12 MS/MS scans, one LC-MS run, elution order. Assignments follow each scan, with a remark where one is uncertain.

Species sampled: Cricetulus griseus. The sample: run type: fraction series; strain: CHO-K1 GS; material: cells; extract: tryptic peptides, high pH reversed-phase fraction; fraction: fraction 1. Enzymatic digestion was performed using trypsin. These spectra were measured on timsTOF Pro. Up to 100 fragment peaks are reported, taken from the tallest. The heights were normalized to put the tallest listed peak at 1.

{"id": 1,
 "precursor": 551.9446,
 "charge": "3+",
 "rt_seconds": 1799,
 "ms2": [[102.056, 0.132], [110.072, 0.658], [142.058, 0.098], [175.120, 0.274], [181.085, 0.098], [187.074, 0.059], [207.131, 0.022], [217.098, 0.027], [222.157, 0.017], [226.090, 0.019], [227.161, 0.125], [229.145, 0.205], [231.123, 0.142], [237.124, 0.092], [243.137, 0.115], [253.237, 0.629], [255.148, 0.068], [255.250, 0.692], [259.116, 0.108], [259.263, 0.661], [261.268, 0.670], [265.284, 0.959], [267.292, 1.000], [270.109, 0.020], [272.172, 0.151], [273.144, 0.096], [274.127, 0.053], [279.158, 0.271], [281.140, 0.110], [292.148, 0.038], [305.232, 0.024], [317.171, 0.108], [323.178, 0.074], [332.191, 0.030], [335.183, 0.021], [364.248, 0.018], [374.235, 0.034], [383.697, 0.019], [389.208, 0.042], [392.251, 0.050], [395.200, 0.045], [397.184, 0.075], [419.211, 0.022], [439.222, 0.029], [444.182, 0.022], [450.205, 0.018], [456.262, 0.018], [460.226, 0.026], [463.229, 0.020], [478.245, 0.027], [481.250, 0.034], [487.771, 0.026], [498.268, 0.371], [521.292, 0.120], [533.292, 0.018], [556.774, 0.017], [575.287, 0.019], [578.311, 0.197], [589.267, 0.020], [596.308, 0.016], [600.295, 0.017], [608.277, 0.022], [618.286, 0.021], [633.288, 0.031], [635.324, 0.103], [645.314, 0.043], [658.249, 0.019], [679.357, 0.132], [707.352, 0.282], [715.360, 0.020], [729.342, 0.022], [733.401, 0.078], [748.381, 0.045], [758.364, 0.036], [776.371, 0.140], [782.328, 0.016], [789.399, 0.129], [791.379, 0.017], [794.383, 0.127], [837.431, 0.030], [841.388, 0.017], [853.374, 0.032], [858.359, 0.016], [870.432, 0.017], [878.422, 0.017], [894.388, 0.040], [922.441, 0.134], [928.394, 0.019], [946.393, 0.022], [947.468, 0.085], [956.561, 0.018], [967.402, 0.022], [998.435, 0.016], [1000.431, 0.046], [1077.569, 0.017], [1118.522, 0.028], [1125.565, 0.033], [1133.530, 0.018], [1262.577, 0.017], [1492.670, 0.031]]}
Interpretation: (tmtpro)-SEGESAGPHPEPR
Probability: 0.99
Intensity explained: 29% | Precursor neutral mass: 1652.812 Da
Ion assignments: 102.056 [imm E]; 110.072 [imm H]; 175.120 [y1]; 255.148 [y2-17]; 272.172 [y2]; 364.248 [a1]; 392.251 [b1]; 395.200 [y7^2+]; 498.268 [y4]; 521.292 [b2]; 578.311 [b3]; 635.324 [y5]; 679.357 [a4]; 707.352 [b4]; 715.360 [y6-17]; 776.371 [b5-18]; 789.399 [y7]; 794.383 [b5]; 922.441 [b7]; 947.468 [y9]; 1133.530 [y11]; 1262.577 [y12]

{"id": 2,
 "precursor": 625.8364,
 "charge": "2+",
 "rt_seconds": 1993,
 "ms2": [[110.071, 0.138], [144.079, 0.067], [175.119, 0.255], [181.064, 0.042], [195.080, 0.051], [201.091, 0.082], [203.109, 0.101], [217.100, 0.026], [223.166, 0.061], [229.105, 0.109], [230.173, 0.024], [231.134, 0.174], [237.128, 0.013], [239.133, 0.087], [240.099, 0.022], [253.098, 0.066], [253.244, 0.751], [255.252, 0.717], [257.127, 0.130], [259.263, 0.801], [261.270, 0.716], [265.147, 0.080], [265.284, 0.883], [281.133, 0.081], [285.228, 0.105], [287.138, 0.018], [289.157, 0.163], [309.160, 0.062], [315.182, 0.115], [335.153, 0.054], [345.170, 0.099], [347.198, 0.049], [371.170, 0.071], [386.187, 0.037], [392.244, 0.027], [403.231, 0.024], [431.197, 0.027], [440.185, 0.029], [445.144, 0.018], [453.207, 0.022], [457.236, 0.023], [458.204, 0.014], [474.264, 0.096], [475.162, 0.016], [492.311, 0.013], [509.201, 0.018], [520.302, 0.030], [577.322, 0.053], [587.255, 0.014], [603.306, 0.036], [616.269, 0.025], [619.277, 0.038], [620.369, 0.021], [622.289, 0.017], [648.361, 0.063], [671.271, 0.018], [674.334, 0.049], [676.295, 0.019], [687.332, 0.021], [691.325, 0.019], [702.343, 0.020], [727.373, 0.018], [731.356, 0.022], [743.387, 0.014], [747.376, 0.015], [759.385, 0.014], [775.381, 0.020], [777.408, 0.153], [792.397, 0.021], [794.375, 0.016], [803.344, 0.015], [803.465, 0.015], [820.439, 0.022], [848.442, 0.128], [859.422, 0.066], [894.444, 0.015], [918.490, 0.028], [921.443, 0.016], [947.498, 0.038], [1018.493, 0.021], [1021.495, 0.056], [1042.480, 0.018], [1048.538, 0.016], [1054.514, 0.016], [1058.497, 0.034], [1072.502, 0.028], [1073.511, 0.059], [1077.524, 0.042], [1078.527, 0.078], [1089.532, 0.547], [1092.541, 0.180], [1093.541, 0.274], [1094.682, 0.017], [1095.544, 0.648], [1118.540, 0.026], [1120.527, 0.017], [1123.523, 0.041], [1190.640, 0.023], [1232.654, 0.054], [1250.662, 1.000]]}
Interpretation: (tmtpro)-SQGAEAVER
Probability: 0.90
Intensity explained: 20% | Precursor neutral mass: 1249.658 Da
Ion assignments: 175.119 [y1]; 287.138 [y2-17]; 392.244 [b1]; 403.231 [y3]; 457.236 [y4-17]; 474.264 [y4]; 492.311 [a2]; 520.302 [b2]; 577.322 [b3]; 603.306 [y5]; 620.369 [a4]; 648.361 [b4]; 674.334 [y6]; 731.356 [y7]; 759.385 [b5-18]; 777.408 [b5]; 820.439 [a6]; 848.442 [b6]; 859.422 [y8]; 947.498 [b7]; 1250.662 [p]

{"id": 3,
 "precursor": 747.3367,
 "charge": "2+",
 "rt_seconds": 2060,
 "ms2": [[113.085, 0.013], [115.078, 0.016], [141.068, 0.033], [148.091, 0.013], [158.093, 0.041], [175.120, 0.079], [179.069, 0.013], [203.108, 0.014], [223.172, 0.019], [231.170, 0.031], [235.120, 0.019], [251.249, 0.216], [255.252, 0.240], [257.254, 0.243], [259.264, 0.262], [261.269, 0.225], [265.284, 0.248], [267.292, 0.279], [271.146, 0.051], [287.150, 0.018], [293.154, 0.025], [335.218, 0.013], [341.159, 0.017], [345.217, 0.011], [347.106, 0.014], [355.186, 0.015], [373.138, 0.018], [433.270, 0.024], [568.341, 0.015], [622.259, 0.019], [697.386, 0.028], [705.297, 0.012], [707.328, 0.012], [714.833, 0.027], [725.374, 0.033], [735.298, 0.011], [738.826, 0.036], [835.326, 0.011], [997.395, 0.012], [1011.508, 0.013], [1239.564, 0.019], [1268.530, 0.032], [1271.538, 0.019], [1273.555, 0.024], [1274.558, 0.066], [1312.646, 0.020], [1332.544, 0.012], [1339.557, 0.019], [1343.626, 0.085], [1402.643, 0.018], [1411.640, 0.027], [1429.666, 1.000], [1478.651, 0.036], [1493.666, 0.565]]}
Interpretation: (tmtpro)-QYEM(ox)GEC(cam)TR
Probability: 0.90
Intensity explained: 19% | Precursor neutral mass: 1492.659 Da
Ion assignments: 158.093 [y1-17]; 175.120 [y1]; 433.270 [b1]; 568.341 [a2]; 622.259 [y5]; 697.386 [a3]; 705.297 [y6-64]; 725.374 [b3]; 738.826 [p-17^2+]; 1493.666 [p]

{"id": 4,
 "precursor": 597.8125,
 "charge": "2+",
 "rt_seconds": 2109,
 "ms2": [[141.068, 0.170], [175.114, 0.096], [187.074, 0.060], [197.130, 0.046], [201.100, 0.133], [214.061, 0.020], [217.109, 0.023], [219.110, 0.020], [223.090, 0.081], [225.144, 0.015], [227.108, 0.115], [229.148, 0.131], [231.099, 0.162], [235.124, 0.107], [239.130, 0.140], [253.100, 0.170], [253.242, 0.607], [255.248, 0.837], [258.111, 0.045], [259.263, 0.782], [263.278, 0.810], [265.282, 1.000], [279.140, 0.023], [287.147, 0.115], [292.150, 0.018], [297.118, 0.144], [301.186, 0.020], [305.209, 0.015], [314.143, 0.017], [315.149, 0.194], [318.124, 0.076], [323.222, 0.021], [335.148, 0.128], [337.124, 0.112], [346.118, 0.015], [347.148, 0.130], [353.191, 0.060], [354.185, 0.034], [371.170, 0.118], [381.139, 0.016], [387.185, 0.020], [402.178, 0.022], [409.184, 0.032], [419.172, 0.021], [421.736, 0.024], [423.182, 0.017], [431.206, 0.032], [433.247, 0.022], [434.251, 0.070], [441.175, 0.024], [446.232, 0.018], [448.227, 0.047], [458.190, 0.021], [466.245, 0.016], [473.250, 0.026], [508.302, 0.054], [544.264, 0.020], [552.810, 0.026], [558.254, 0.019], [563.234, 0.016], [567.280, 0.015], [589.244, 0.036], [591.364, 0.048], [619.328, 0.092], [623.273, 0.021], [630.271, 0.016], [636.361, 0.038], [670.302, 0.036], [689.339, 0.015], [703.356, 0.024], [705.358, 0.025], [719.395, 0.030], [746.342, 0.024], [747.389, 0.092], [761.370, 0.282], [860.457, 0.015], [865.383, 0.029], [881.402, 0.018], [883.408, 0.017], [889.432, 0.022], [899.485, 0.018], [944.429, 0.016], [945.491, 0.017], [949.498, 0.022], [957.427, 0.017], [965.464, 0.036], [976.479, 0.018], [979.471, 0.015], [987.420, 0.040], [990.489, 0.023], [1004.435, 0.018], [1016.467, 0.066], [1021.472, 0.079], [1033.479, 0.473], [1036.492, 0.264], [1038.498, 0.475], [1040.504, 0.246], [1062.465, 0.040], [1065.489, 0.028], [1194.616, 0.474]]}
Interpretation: (tmtpro)-EGQQLC(cam)R
Probability: 0.90
Intensity explained: 14% | Protein match: 2-hydroxyacyl-CoA lyase 2 (Ilvbl, A0A061I2U9) | Protein's organism: Cricetulus griseus | Precursor neutral mass: 1193.610 Da
Ion assignments: 175.114 [y1]; 305.209 [cleaved tag]; 318.124 [y2-17]; 335.148 [y2]; 431.206 [y3-17]; 434.251 [b1]; 448.227 [y3]; 619.328 [b3]; 719.395 [a4]; 747.389 [b4]; 761.370 [y6]; 860.457 [b5]; 1194.616 [p]

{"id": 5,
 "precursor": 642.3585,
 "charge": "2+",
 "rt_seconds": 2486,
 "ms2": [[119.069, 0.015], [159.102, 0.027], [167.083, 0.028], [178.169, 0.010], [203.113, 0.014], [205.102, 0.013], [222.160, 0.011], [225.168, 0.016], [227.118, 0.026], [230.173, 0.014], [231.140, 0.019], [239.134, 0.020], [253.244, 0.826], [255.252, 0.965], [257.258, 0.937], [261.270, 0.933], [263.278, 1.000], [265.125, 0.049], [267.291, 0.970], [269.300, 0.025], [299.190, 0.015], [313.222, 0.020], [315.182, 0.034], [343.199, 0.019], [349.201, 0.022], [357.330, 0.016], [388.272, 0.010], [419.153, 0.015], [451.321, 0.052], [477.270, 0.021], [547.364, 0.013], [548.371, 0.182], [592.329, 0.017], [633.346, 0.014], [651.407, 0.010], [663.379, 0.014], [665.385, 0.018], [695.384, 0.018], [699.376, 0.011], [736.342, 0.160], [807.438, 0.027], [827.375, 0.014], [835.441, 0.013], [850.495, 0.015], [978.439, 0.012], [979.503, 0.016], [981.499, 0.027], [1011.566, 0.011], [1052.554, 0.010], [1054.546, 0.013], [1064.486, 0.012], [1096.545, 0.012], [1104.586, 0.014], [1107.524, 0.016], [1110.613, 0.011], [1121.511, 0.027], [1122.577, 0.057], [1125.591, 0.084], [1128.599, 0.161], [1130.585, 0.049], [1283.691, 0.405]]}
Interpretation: (tmtpro)-GDGSDPK(tmtpro)
Probability: 0.90
Intensity explained: 6% | Precursor neutral mass: 1282.702 Da
Ion assignments: 451.321 [y1]; 477.270 [b2]; 548.371 [y2]; 633.346 [p-18^2+]; 736.342 [b5]; 807.438 [y5]

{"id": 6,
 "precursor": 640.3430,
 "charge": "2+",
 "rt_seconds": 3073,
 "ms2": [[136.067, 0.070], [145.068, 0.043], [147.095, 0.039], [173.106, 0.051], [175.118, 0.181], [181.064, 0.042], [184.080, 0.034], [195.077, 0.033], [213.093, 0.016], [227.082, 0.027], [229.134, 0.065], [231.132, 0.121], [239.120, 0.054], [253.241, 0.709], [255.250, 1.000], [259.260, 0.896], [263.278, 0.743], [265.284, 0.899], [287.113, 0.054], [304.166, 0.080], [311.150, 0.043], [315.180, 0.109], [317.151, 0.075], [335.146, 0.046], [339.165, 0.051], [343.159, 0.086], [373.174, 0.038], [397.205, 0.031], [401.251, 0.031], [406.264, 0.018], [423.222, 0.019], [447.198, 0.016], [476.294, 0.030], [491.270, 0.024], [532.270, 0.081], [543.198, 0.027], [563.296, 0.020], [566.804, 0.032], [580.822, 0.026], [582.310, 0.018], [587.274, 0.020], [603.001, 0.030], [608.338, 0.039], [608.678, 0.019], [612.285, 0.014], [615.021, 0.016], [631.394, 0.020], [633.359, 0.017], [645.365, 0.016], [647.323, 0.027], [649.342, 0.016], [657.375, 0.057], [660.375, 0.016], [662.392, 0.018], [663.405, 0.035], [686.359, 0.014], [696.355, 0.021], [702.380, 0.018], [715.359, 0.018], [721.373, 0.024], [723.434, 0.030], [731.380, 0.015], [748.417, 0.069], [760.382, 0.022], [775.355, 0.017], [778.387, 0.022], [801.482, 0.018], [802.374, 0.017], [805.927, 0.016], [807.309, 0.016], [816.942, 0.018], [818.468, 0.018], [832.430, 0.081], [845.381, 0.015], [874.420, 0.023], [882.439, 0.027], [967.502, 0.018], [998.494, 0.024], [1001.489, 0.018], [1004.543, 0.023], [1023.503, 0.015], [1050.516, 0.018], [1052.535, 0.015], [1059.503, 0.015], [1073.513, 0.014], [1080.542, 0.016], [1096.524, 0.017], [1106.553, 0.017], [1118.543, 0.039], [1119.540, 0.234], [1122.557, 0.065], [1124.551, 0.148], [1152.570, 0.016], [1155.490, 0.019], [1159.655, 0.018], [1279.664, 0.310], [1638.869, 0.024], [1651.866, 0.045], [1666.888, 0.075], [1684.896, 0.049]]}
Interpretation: (tmtpro)-TVQDVEER
Probability: 0.90
Intensity explained: 6% | Protein match: SOS Ras/Rho guanine nucleotide exchange factor 2 (Sos2, A0A8C2LYE9) | Protein's organism: Cricetulus griseus | Precursor neutral mass: 1278.671 Da
Ion assignments: 175.118 [y1]; 304.166 [y2]; 406.264 [b1]; 532.270 [y4]; 731.380 [b4-17]; 748.417 [b4]; 775.355 [y6]; 874.420 [y7]

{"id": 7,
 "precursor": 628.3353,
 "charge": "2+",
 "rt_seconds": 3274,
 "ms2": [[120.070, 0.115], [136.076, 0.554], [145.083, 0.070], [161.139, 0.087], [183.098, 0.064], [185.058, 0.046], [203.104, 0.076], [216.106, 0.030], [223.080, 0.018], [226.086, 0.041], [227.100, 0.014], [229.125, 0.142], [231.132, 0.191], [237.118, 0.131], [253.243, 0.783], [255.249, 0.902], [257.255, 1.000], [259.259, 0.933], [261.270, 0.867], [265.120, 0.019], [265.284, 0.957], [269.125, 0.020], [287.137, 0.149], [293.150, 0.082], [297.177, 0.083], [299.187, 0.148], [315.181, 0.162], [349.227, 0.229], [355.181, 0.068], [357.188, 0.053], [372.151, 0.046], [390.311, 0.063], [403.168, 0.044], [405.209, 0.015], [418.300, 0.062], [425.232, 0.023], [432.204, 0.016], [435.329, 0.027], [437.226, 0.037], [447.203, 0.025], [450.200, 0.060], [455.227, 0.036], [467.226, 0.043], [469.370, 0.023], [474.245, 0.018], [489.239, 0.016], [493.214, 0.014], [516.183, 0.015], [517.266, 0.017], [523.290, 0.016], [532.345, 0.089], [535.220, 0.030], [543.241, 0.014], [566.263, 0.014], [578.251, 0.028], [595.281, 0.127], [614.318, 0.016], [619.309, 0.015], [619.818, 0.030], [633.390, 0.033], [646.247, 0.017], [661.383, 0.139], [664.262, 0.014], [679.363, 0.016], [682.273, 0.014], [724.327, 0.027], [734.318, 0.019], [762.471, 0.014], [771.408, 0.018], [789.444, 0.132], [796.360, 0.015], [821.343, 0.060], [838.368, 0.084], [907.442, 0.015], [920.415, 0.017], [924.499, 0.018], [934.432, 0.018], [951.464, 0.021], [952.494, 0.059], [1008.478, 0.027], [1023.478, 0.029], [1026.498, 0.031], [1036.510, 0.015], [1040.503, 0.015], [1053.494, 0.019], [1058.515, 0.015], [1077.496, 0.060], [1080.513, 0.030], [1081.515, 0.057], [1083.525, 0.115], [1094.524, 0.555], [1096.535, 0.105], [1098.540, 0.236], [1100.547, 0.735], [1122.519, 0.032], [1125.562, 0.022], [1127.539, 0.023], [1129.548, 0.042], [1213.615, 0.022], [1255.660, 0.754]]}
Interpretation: (tmtpro)-LNEQYER
Probability: 0.90
Intensity explained: 20% | Precursor neutral mass: 1254.656 Da
Ion assignments: 136.076 [imm Y]; 287.137 [y2-17]; 390.311 [a1]; 418.300 [b1]; 450.200 [y3-17]; 467.226 [y3]; 532.345 [b2]; 578.251 [y4-17]; 595.281 [y4]; 619.818 [p-17^2+]; 633.390 [a3]; 661.383 [b3]; 724.327 [y5]; 789.444 [b4]; 821.343 [y6-17]; 838.368 [y6]; 952.494 [b5]; 1255.660 [p]

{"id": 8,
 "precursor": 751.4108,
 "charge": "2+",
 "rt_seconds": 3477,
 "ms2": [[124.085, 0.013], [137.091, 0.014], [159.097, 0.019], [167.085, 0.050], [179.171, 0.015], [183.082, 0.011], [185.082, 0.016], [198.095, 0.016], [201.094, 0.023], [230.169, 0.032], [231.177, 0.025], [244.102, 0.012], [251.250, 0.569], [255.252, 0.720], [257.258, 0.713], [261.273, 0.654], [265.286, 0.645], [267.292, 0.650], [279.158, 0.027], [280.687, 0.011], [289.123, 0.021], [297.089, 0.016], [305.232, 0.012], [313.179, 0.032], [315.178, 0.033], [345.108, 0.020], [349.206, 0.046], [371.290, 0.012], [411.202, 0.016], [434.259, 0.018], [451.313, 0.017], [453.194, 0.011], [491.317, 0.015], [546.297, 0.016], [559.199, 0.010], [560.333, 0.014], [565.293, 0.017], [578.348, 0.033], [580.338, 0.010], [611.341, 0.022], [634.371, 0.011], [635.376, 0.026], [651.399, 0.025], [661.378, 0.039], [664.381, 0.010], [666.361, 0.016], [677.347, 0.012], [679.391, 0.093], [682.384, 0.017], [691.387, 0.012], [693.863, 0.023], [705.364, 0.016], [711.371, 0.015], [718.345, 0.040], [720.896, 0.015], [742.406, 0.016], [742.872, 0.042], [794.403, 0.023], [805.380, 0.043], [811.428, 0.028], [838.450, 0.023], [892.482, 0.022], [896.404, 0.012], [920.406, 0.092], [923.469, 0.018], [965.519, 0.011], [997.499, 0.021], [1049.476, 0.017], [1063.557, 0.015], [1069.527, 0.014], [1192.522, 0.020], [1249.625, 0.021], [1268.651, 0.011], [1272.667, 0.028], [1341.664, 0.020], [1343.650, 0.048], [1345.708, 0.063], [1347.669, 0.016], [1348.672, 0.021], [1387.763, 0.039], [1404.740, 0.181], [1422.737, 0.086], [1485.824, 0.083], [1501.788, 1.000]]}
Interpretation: (tmtpro)-TVEGEAC(cam)K(tmtpro)
Probability: 0.90
Intensity explained: 2% | Precursor neutral mass: 1500.807 Da
Ion assignments: 451.313 [y1]; 611.341 [y2]; 634.371 [b3]; 682.384 [y3]; 691.387 [b4]; 742.406 [p-18^2+]; 794.403 [y4-17]; 811.428 [y4]; 997.499 [y6]
Probable second peptide in the scan: (tmtpro)-SVSTPSEAGSQDSGDGAVGSR (3+, m/z 752.36): 546.297 [y6]; 578.348 [b3]; 679.391 [b4]; 718.345 [y8]; 805.380 [y9]; 920.406 [y10]; 1063.557 [b8]

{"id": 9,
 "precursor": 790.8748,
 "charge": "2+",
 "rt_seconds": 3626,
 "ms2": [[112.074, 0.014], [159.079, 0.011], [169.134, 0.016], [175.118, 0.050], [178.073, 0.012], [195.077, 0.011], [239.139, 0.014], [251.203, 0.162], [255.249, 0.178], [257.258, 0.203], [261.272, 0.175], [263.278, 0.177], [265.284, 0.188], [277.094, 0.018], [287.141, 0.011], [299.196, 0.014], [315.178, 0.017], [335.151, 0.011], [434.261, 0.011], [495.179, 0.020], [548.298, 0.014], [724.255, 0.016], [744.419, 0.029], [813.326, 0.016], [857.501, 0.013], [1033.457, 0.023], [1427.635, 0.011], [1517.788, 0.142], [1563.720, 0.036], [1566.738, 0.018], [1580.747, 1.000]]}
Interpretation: (tmtpro)-ENPVINDC(cam)C(cam)R
Probability: 0.90
Intensity explained: 45% | Precursor neutral mass: 1579.735 Da
Ion assignments: 175.118 [y1]; 335.151 [y2]; 434.261 [b1]; 495.179 [y3]; 548.298 [b2]; 724.255 [y5]; 744.419 [b4]; 857.501 [b5]; 1033.457 [y8]; 1580.747 [p]

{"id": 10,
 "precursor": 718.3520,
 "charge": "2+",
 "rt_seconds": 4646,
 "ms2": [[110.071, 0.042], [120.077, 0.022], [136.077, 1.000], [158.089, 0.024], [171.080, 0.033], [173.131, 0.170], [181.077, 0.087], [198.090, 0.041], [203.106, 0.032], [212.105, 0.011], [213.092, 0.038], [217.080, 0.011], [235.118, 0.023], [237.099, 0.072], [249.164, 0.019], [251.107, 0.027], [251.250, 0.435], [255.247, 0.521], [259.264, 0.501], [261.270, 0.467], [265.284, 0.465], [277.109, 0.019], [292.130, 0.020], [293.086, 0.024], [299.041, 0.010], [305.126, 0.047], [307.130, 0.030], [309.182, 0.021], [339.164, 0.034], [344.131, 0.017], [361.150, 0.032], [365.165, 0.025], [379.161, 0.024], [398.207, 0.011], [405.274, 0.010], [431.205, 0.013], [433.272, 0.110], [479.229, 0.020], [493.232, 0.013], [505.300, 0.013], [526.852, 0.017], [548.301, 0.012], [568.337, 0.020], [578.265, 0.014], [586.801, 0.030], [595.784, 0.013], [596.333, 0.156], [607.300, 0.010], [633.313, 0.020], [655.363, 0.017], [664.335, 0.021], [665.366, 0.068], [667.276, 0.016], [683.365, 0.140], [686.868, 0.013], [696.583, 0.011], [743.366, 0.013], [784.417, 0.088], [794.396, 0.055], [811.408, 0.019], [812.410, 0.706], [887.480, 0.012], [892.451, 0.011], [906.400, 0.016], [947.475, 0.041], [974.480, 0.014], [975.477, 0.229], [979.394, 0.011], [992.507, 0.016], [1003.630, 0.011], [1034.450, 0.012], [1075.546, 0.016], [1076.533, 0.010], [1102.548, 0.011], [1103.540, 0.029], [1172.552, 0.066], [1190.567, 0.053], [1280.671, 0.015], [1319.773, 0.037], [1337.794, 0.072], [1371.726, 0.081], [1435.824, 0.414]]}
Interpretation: (tmtpro)-QYSEYQSIN
Probability: 0.99
Intensity explained: 40% | Protein match: Glycosylated lysosomal membrane protein (Glmp, G3HG87) | Protein's organism: Cricetulus griseus | Precursor neutral mass: 1434.689 Da
Ion assignments: 136.077 [imm Y]; 361.150 [int(YQS-18)]; 379.161 [int(YQS)]; 405.274 [a1]; 433.272 [b1]; 568.337 [a2]; 596.333 [b2]; 655.363 [a3]; 665.366 [b3-18]; 683.365 [b3]; 784.417 [a4]; 794.396 [b4-18]; 812.410 [b4]; 947.475 [a5]; 975.477 [b5]; 1103.540 [b6]; 1172.552 [b7-18]; 1190.567 [b7]

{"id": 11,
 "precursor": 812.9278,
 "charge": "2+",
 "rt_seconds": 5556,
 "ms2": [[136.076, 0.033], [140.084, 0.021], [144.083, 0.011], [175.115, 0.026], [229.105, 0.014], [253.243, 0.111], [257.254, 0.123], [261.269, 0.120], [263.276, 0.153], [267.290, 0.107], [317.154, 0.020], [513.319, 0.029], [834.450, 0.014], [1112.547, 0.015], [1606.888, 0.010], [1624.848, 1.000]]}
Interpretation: (tmtpro)-ITGEEYDQLPR
Probability: 0.60
Precursor neutral mass: 1623.841 Da
Ion assignments: 136.076 [imm Y]; 513.319 [y4]; 834.450 [b5]; 1112.547 [b7]; 1624.848 [p]

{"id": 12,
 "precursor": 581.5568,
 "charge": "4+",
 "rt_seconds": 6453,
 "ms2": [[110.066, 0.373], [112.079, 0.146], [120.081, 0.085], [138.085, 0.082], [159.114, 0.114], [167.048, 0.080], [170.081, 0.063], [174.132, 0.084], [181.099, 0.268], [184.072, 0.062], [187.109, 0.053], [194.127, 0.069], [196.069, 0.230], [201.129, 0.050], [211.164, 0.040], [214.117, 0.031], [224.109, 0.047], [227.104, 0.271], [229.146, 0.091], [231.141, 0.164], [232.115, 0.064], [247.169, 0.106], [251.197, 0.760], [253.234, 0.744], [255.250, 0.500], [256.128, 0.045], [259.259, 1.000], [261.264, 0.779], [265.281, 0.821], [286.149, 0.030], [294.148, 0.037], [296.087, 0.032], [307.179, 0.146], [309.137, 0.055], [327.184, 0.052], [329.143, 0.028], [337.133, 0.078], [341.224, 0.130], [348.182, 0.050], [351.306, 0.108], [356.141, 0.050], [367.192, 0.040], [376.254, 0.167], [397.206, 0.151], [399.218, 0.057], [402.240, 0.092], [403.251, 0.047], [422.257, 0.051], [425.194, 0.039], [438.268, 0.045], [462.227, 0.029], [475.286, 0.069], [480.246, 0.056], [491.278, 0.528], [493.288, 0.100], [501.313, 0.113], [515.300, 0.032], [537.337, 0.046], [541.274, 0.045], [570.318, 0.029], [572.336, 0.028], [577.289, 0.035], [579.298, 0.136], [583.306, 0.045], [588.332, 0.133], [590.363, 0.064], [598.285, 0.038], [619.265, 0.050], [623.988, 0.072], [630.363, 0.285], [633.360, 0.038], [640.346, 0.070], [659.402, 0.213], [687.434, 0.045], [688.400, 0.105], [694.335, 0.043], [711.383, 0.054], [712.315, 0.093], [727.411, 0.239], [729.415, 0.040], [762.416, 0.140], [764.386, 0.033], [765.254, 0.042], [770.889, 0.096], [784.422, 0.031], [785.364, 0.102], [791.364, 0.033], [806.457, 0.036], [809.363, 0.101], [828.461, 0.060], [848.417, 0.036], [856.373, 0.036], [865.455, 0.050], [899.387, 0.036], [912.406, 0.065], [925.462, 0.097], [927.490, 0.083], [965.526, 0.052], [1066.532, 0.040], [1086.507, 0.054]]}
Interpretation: (tmtpro)-ADPVPPPTSVDDTPEVLNR
Probability: 0.90
Intensity explained: 15% | Protein match: Phosphatidate cytidylyltransferase (Cds2, A0A8C2MVR9) | Protein's organism: Cricetulus griseus | Precursor neutral mass: 2322.198 Da
Ion assignments: 376.254 [b1]; 402.240 [y3]; 491.278 [b2]; 501.313 [y4]; 570.318 [b3-18]; 579.298 [y10^2+]; 588.332 [b3]; 630.363 [y5]; 727.411 [y6]; 828.461 [y7]; 925.462 [y8-18]